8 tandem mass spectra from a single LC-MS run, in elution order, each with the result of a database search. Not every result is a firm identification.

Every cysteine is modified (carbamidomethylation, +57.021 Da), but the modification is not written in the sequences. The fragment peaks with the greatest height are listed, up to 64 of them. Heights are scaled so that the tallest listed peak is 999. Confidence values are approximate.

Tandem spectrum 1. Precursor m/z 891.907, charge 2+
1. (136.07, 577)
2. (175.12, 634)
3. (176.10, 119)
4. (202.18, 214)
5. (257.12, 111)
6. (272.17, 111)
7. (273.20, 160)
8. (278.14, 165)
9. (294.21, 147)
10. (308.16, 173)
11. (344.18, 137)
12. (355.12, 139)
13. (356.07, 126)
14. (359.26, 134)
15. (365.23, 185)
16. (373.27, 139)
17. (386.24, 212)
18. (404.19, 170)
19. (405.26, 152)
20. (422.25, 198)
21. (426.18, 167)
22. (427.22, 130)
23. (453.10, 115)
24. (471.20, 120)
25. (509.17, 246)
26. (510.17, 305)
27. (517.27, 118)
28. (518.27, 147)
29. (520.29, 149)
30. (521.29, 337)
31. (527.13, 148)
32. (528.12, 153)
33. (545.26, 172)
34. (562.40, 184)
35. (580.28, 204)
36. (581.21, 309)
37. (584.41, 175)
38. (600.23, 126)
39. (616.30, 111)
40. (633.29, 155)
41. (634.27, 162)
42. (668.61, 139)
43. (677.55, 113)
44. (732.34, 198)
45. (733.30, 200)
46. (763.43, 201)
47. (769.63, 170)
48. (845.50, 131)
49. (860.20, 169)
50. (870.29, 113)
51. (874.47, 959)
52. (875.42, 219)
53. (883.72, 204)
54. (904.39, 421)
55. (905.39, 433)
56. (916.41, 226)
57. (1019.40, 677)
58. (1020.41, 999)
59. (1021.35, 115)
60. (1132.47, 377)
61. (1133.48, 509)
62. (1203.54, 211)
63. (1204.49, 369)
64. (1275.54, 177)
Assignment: SGYNSAALN[Deamidated]GDMNQALR (85%) / SGYNSAALNGDMNQ[Deamidated]ALR (10%)
The site of the modification is ambiguous.
Matched peaks (first sequence):
1. (136.07, 577) <imm Y>
2. (175.12, 634) <y1>
3. (176.10, 119) <unassigned>
4. (202.18, 214) <unassigned>
5. (257.12, 111) <unassigned>
6. (272.17, 111) <unassigned>
7. (273.20, 160) <unassigned>
8. (278.14, 165) <unassigned>
9. (294.21, 147) <unassigned>
10. (308.16, 173) <b3>
11. (344.18, 137) <unassigned>
12. (355.12, 139) <unassigned>
13. (356.07, 126) <unassigned>
14. (359.26, 134) <y3>
15. (365.23, 185) <unassigned>
16. (373.27, 139) <unassigned>
17. (386.24, 212) <unassigned>
18. (404.19, 170) <b4-H2O>
19. (405.26, 152) <unassigned>
20. (422.25, 198) <b4>
21. (426.18, 167) <unassigned>
22. (427.22, 130) <unassigned>
23. (453.10, 115) <unassigned>
24. (471.20, 120) <unassigned>
25. (509.17, 246) <b5>
26. (510.17, 305) <y9++>
27. (517.27, 118) <unassigned>
28. (518.27, 147) <unassigned>
29. (520.29, 149) <unassigned>
30. (521.29, 337) <unassigned>
31. (527.13, 148) <unassigned>
32. (528.12, 153) <unassigned>
33. (545.26, 172) <unassigned>
34. (562.40, 184) <unassigned>
35. (580.28, 204) <b6>
36. (581.21, 309) <unassigned>
37. (584.41, 175) <unassigned>
38. (600.23, 126) <unassigned>
39. (616.30, 111) <unassigned>
40. (633.29, 155) <b7-H2O>
41. (634.27, 162) <b7-NH3>
42. (668.61, 139) <unassigned>
43. (677.55, 113) <unassigned>
44. (732.34, 198) <y6>
45. (733.30, 200) <unassigned>
46. (763.43, 201) <unassigned>
47. (769.63, 170) <unassigned>
48. (845.50, 131) <unassigned>
49. (860.20, 169) <unassigned>
50. (870.29, 113) <unassigned>
51. (874.47, 959) <unassigned>
52. (875.42, 219) <unassigned>
53. (883.72, 204) <unassigned>
54. (904.39, 421) <y8>
55. (905.39, 433) <unassigned>
56. (916.41, 226) <unassigned>
57. (1019.40, 677) <y9>
58. (1020.41, 999) <unassigned>
59. (1021.35, 115) <unassigned>
60. (1132.47, 377) <y10>
61. (1133.48, 509) <unassigned>
62. (1203.54, 211) <y11>
63. (1204.49, 369) <unassigned>
64. (1275.54, 177) <unassigned>

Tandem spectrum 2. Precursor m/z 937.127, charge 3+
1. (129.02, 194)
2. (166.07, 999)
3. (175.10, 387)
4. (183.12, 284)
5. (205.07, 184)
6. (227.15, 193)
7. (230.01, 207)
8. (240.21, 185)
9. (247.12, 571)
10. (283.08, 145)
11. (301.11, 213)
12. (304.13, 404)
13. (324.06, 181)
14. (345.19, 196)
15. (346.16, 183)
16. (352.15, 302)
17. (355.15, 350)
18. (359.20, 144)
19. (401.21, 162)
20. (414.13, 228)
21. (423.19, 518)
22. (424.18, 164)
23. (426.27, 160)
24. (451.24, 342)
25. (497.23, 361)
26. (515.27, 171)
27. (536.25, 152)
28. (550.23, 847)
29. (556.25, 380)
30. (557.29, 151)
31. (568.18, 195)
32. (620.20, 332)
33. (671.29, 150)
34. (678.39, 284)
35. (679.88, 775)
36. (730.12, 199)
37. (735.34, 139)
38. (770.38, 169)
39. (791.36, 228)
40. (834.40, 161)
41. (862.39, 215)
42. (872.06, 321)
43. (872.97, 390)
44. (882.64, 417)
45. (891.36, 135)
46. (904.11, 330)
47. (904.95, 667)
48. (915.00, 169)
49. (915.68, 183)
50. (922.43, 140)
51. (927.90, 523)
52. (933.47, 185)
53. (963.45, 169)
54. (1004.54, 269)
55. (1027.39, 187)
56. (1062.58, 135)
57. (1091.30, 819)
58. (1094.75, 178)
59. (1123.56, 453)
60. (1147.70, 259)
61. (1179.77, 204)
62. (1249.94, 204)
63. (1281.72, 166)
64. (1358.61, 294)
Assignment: no confident match

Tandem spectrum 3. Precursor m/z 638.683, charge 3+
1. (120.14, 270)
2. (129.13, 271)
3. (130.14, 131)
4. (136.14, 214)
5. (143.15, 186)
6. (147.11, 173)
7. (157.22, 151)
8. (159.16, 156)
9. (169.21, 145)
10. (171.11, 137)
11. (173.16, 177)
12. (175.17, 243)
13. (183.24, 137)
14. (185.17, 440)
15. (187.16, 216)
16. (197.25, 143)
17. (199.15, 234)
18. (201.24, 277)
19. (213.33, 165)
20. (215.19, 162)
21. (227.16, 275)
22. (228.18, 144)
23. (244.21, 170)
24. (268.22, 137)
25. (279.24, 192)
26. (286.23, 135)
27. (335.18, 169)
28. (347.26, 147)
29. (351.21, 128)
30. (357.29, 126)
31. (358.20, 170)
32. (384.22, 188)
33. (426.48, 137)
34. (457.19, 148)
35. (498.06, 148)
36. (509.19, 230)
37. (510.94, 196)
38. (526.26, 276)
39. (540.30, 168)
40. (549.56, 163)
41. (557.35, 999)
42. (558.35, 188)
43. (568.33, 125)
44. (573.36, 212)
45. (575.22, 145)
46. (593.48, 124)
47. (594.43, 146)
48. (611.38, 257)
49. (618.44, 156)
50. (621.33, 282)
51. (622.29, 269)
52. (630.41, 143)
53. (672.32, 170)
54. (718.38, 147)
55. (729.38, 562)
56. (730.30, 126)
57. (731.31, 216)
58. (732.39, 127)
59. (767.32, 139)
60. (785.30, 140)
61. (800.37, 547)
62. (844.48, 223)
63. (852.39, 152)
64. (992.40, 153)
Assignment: unknown

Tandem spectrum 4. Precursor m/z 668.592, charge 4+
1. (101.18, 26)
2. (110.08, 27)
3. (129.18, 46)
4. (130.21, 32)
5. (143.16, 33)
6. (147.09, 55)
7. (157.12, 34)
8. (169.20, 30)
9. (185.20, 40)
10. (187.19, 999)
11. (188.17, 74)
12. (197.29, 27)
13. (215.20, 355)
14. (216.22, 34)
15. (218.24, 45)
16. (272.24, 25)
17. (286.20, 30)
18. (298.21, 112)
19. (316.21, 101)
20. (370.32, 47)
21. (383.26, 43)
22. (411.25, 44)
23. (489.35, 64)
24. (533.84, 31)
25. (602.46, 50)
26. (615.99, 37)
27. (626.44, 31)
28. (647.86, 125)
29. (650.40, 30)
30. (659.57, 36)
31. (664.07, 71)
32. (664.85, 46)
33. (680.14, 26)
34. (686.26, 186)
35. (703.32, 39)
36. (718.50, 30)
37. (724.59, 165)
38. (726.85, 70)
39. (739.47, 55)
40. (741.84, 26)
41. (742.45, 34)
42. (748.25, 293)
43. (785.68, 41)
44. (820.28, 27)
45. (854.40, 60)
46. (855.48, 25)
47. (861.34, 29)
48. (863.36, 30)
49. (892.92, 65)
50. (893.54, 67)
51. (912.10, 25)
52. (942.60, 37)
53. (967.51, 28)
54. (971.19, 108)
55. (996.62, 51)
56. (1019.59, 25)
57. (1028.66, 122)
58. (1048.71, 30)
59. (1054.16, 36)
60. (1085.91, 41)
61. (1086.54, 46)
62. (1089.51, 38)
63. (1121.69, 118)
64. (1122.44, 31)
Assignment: TLTIADNGVGM[Dioxidation]NRDDVIDHLGTIAK (80%) / another sequence or form (20%)
Matched peaks:
1. (101.18, 26) <unassigned>
2. (110.08, 27) <imm H>
3. (129.18, 46) <unassigned>
4. (130.21, 32) <unassigned>
5. (143.16, 33) <unassigned>
6. (147.09, 55) <y1>
7. (157.12, 34) <unassigned>
8. (169.20, 30) <unassigned>
9. (185.20, 40) <unassigned>
10. (187.19, 999) <a2>
11. (188.17, 74) <unassigned>
12. (197.29, 27) <unassigned>
13. (215.20, 355) <b2>
14. (216.22, 34) <unassigned>
15. (218.24, 45) <y2>
16. (272.24, 25) <unassigned>
17. (286.20, 30) <unassigned>
18. (298.21, 112) <b3-H2O>
19. (316.21, 101) <b3>
20. (370.32, 47) <unassigned>
21. (383.26, 43) <unassigned>
22. (411.25, 44) <b4-H2O>
23. (489.35, 64) <y5>
24. (533.84, 31) <y10++>
25. (602.46, 50) <y6>
26. (615.99, 37) <unassigned>
27. (626.44, 31) <unassigned>
28. (647.86, 125) <unassigned>
29. (650.40, 30) <unassigned>
30. (659.57, 36) <unassigned>
31. (664.07, 71) <unassigned>
32. (664.85, 46) <unassigned>
33. (680.14, 26) <unassigned>
34. (686.26, 186) <unassigned>
35. (703.32, 39) <unassigned>
36. (718.50, 30) <unassigned>
37. (724.59, 165) <unassigned>
38. (726.85, 70) <y13++>
39. (739.47, 55) <y7>
40. (741.84, 26) <unassigned>
41. (742.45, 34) <unassigned>
42. (748.25, 293) <unassigned>
43. (785.68, 41) <unassigned>
44. (820.28, 27) <unassigned>
45. (854.40, 60) <y8>
46. (855.48, 25) <y8 M+1>
47. (861.34, 29) <unassigned>
48. (863.36, 30) <unassigned>
49. (892.92, 65) <unassigned>
50. (893.54, 67) <unassigned>
51. (912.10, 25) <unassigned>
52. (942.60, 37) <b10>
53. (967.51, 28) <unassigned>
54. (971.19, 108) <unassigned>
55. (996.62, 51) <unassigned>
56. (1019.59, 25) <unassigned>
57. (1028.66, 122) <unassigned>
58. (1048.71, 30) <y10-H2O>
59. (1054.16, 36) <unassigned>
60. (1085.91, 41) <unassigned>
61. (1086.54, 46) <y20++>
62. (1089.51, 38) <unassigned>
63. (1121.69, 118) <unassigned>
64. (1122.44, 31) <unassigned>

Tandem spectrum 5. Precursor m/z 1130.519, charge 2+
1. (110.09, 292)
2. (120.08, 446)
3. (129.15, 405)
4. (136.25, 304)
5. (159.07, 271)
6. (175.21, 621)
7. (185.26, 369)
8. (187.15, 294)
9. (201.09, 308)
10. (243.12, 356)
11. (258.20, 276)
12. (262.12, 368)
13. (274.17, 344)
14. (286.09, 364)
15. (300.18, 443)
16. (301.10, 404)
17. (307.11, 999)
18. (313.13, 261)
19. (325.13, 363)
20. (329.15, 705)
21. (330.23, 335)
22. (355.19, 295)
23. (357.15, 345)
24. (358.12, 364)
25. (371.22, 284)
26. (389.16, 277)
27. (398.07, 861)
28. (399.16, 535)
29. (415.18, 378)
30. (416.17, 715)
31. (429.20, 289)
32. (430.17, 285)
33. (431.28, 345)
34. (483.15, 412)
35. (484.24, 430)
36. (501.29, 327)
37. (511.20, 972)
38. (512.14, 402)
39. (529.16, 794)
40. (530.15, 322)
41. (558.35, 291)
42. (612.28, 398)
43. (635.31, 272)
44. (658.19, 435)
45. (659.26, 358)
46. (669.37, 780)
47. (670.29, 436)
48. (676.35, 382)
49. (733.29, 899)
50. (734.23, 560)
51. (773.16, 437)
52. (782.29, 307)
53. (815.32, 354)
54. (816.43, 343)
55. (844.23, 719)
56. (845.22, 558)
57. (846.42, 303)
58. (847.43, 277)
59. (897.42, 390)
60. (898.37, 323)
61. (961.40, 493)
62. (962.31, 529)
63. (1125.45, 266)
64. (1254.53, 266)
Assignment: E[Dehydrated]GCSLEDAVENIDIGGPTM[Oxidation]VR (35%) / EGCS[Dehydrated]LEDAVENIDIGGPTM[Oxidation]VR (30%) / EGCSLED[Dehydrated]AVENIDIGGPTM[Oxidation]VR (10%) / EGCSLEDAVE[Dehydrated]NIDIGGPTM[Oxidation]VR (10%) / another sequence or form (15%)
The site of the modification is ambiguous.
Matched peaks (first sequence):
1. (110.09, 292) <unassigned>
2. (120.08, 446) <unassigned>
3. (129.15, 405) <unassigned>
4. (136.25, 304) <unassigned>
5. (159.07, 271) <unassigned>
6. (175.21, 621) <y1>
7. (185.26, 369) <unassigned>
8. (187.15, 294) <unassigned>
9. (201.09, 308) <unassigned>
10. (243.12, 356) <unassigned>
11. (258.20, 276) <unassigned>
12. (262.12, 368) <unassigned>
13. (274.17, 344) <y2>
14. (286.09, 364) <unassigned>
15. (300.18, 443) <unassigned>
16. (301.10, 404) <unassigned>
17. (307.11, 999) <unassigned>
18. (313.13, 261) <unassigned>
19. (325.13, 363) <unassigned>
20. (329.15, 705) <b3>
21. (330.23, 335) <unassigned>
22. (355.19, 295) <unassigned>
23. (357.15, 345) <unassigned>
24. (358.12, 364) <unassigned>
25. (371.22, 284) <unassigned>
26. (389.16, 277) <unassigned>
27. (398.07, 861) <b4-H2O>
28. (399.16, 535) <unassigned>
29. (415.18, 378) <unassigned>
30. (416.17, 715) <b4>
31. (429.20, 289) <unassigned>
32. (430.17, 285) <unassigned>
33. (431.28, 345) <unassigned>
34. (483.15, 412) <unassigned>
35. (484.24, 430) <unassigned>
36. (501.29, 327) <unassigned>
37. (511.20, 972) <unassigned>
38. (512.14, 402) <unassigned>
39. (529.16, 794) <b5>
40. (530.15, 322) <b5 M+1>
41. (558.35, 291) <unassigned>
42. (612.28, 398) <unassigned>
43. (635.31, 272) <unassigned>
44. (658.19, 435) <b6>
45. (659.26, 358) <unassigned>
46. (669.37, 780) <unassigned>
47. (670.29, 436) <unassigned>
48. (676.35, 382) <y6>
49. (733.29, 899) <y7>
50. (734.23, 560) <y7 M+1>
51. (773.16, 437) <b7>
52. (782.29, 307) <unassigned>
53. (815.32, 354) <unassigned>
54. (816.43, 343) <unassigned>
55. (844.23, 719) <b8>
56. (845.22, 558) <unassigned>
57. (846.42, 303) <y8>
58. (847.43, 277) <unassigned>
59. (897.42, 390) <unassigned>
60. (898.37, 323) <unassigned>
61. (961.40, 493) <y9>
62. (962.31, 529) <unassigned>
63. (1125.45, 266) <unassigned>
64. (1254.53, 266) <unassigned>

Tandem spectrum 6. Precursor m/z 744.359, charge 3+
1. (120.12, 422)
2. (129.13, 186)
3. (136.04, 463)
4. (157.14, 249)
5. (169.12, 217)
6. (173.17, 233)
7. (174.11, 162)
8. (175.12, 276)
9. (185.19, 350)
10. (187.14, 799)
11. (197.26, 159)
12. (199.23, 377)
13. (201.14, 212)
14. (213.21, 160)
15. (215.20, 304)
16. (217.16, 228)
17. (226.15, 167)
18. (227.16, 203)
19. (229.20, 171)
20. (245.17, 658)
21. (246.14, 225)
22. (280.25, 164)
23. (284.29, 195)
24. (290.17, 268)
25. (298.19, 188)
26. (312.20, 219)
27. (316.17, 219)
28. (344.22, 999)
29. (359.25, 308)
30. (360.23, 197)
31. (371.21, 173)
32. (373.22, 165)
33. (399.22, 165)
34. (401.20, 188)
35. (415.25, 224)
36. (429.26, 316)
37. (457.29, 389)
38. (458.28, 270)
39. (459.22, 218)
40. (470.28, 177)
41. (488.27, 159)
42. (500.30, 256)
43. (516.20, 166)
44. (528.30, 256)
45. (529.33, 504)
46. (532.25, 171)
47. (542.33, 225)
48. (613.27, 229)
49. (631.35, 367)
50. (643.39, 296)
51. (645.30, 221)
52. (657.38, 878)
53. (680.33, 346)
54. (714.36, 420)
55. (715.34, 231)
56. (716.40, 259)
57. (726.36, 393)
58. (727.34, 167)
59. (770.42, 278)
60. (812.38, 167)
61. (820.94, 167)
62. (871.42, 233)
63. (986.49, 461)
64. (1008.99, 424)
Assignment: AW[Dioxidation]YQDEGYTVDTIQAVLAR (85%) / another sequence or form (15%)
Matched peaks:
1. (120.12, 422) <unassigned>
2. (129.13, 186) <unassigned>
3. (136.04, 463) <imm Y>
4. (157.14, 249) <y1-H2O>
5. (169.12, 217) <unassigned>
6. (173.17, 233) <unassigned>
7. (174.11, 162) <unassigned>
8. (175.12, 276) <y1>
9. (185.19, 350) <unassigned>
10. (187.14, 799) <unassigned>
11. (197.26, 159) <unassigned>
12. (199.23, 377) <unassigned>
13. (201.14, 212) <unassigned>
14. (213.21, 160) <unassigned>
15. (215.20, 304) <unassigned>
16. (217.16, 228) <unassigned>
17. (226.15, 167) <unassigned>
18. (227.16, 203) <unassigned>
19. (229.20, 171) <unassigned>
20. (245.17, 658) <unassigned>
21. (246.14, 225) <y2>
22. (280.25, 164) <unassigned>
23. (284.29, 195) <unassigned>
24. (290.17, 268) <b2>
25. (298.19, 188) <unassigned>
26. (312.20, 219) <unassigned>
27. (316.17, 219) <unassigned>
28. (344.22, 999) <unassigned>
29. (359.25, 308) <y3>
30. (360.23, 197) <unassigned>
31. (371.21, 173) <unassigned>
32. (373.22, 165) <unassigned>
33. (399.22, 165) <unassigned>
34. (401.20, 188) <unassigned>
35. (415.25, 224) <unassigned>
36. (429.26, 316) <unassigned>
37. (457.29, 389) <unassigned>
38. (458.28, 270) <y4>
39. (459.22, 218) <unassigned>
40. (470.28, 177) <unassigned>
41. (488.27, 159) <unassigned>
42. (500.30, 256) <unassigned>
43. (516.20, 166) <unassigned>
44. (528.30, 256) <unassigned>
45. (529.33, 504) <y5>
46. (532.25, 171) <unassigned>
47. (542.33, 225) <unassigned>
48. (613.27, 229) <unassigned>
49. (631.35, 367) <unassigned>
50. (643.39, 296) <unassigned>
51. (645.30, 221) <unassigned>
52. (657.38, 878) <y6>
53. (680.33, 346) <unassigned>
54. (714.36, 420) <unassigned>
55. (715.34, 231) <unassigned>
56. (716.40, 259) <unassigned>
57. (726.36, 393) <unassigned>
58. (727.34, 167) <unassigned>
59. (770.42, 278) <y7>
60. (812.38, 167) <unassigned>
61. (820.94, 167) <unassigned>
62. (871.42, 233) <y8>
63. (986.49, 461) <y9>
64. (1008.99, 424) <unassigned>

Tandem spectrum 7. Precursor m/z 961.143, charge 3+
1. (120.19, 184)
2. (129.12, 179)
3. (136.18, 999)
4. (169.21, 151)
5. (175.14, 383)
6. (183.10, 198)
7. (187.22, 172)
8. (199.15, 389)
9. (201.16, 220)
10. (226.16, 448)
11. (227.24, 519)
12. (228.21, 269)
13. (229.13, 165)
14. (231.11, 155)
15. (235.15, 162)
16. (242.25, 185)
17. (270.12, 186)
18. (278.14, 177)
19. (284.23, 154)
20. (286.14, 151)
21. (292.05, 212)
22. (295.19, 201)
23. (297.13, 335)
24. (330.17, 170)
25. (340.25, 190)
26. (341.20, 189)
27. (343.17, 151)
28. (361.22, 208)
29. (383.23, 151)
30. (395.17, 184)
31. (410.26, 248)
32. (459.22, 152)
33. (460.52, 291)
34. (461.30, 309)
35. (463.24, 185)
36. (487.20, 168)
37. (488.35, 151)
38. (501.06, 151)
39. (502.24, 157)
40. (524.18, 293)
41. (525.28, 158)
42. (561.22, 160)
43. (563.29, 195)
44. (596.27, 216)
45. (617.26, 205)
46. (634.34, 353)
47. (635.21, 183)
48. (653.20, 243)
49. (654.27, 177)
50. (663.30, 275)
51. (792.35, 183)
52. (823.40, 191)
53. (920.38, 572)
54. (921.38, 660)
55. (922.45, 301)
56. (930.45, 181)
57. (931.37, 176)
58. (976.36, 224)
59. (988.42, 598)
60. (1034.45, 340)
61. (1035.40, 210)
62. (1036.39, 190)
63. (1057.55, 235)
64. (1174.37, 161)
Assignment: none found

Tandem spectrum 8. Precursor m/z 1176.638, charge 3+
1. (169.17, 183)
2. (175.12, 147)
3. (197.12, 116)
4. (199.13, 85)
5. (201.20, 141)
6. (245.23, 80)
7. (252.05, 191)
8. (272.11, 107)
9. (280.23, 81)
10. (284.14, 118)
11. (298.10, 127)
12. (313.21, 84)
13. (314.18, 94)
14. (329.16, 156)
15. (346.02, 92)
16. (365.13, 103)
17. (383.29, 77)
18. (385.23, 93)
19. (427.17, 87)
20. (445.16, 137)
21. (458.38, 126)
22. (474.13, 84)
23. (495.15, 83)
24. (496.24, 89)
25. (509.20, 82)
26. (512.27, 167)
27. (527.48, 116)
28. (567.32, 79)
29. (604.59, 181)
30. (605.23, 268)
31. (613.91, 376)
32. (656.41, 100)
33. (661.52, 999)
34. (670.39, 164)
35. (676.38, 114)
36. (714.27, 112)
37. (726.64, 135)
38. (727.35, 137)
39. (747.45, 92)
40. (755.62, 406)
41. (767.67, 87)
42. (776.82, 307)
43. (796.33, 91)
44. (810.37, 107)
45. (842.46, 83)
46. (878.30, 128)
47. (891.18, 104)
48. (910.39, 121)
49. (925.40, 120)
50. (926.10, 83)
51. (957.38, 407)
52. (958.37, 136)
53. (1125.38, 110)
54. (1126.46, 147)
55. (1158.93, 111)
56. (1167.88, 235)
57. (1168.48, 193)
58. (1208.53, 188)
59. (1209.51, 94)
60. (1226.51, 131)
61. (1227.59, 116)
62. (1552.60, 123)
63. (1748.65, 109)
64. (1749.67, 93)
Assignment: FPIAVALGADPATILGAVTPVPDTLSEYAFAGLLR isolated at M+1 (80%) / another sequence or form (20%)
Matched peaks:
1. (169.17, 183) <unassigned>
2. (175.12, 147) <y1>
3. (197.12, 116) <unassigned>
4. (199.13, 85) <unassigned>
5. (201.20, 141) <y3++>
6. (245.23, 80) <b2>
7. (252.05, 191) <unassigned>
8. (272.11, 107) <unassigned>
9. (280.23, 81) <unassigned>
10. (284.14, 118) <unassigned>
11. (298.10, 127) <unassigned>
12. (313.21, 84) <unassigned>
13. (314.18, 94) <unassigned>
14. (329.16, 156) <unassigned>
15. (346.02, 92) <unassigned>
16. (365.13, 103) <unassigned>
17. (383.29, 77) <y3-H2O>
18. (385.23, 93) <unassigned>
19. (427.17, 87) <unassigned>
20. (445.16, 137) <unassigned>
21. (458.38, 126) <y4>
22. (474.13, 84) <unassigned>
23. (495.15, 83) <unassigned>
24. (496.24, 89) <unassigned>
25. (509.20, 82) <unassigned>
26. (512.27, 167) <y5-NH3>
27. (527.48, 116) <unassigned>
28. (567.32, 79) <unassigned>
29. (604.59, 181) <unassigned>
30. (605.23, 268) <unassigned>
31. (613.91, 376) <unassigned>
32. (656.41, 100) <unassigned>
33. (661.52, 999) <unassigned>
34. (670.39, 164) <unassigned>
35. (676.38, 114) <y6>
36. (714.27, 112) <unassigned>
37. (726.64, 135) <unassigned>
38. (727.35, 137) <unassigned>
39. (747.45, 92) <y7>
40. (755.62, 406) <unassigned>
41. (767.67, 87) <unassigned>
42. (776.82, 307) <y14++>
43. (796.33, 91) <unassigned>
44. (810.37, 107) <unassigned>
45. (842.46, 83) <unassigned>
46. (878.30, 128) <unassigned>
47. (891.18, 104) <unassigned>
48. (910.39, 121) <y8>
49. (925.40, 120) <y17++>
50. (926.10, 83) <unassigned>
51. (957.38, 407) <unassigned>
52. (958.37, 136) <unassigned>
53. (1125.38, 110) <unassigned>
54. (1126.46, 147) <y10>
55. (1158.93, 111) <unassigned>
56. (1167.88, 235) <unassigned>
57. (1168.48, 193) <unassigned>
58. (1208.53, 188) <unassigned>
59. (1209.51, 94) <unassigned>
60. (1226.51, 131) <unassigned>
61. (1227.59, 116) <unassigned>
62. (1552.60, 123) <y14>
63. (1748.65, 109) <unassigned>
64. (1749.67, 93) <unassigned>

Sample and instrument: Protein cleavage by trypsin. Acquisition was done on Orbitrap Fusion Lumos. MS2 resolution: low (0.5 m/z tolerance).